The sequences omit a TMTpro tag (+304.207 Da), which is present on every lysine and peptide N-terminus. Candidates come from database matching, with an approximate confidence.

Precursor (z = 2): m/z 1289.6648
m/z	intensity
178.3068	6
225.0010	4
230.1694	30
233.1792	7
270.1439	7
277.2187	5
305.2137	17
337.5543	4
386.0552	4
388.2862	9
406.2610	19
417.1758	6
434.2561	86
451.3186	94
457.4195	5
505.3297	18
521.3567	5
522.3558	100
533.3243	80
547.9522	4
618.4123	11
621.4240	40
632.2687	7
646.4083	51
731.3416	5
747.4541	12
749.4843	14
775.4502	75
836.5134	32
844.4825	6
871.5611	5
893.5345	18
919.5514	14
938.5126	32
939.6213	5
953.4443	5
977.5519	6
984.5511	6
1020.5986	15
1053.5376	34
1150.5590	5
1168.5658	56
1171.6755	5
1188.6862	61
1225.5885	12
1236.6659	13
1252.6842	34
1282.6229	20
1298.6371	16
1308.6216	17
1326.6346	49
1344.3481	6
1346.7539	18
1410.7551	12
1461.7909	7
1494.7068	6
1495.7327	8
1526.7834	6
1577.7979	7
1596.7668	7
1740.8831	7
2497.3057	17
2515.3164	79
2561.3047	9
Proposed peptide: EVLEYDDGTPATM[Oxidation]SQVAK (prob. 0.90); EVLEYDDGTP[Oxidation]ATMSQVAK (prob. 0.10)
Mods: oxidation on M13
Chemical formula: C99[13C]14H182N22[15N]4O39S
Calculated mass: 2577.3129 Da
Precursor mass error: +0.8 ppm
Share of listed intensity explained: 76%
Specificity: one end was not made by the enzyme
Labelled peaks for the first candidate: int. TPA 270.1439; tag ion 305.2137; a1 406.2610; int. PATM[Oxidation] 417.1758; b1 434.2561; y1 451.3186; a2 505.3297; y2 522.3558; b2 533.3243; a3 618.4123; y3 621.4240; int. PATM[Oxidation]SQ 632.2687; b3 646.4083; a4 747.4541; y4 749.4843; b4 775.4502; y5 836.5134; y6-CH4SO 919.5514; b5 938.5126; y7-CH4SO 1020.5986; b6 1053.5376; b7-H2O 1150.5590; b7 1168.5658; y9-CH4SO 1188.6862; b8 1225.5885; y9 1252.6842; a9 1298.6371; b9-H2O 1308.6216; b9 1326.6346; y11-CH4SO 1346.7539; y11 1410.7551; y12-CH4SO 1461.7909

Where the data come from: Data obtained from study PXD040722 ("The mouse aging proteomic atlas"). organism=Mus musculus. Sample conditions: strain: C57BL/6J; genotype: wild type; mixed in run: ages 6, 15, 24 and 30 months. Protein digestion was performed with trypsin. MS instrument: Orbitrap Fusion Lumos.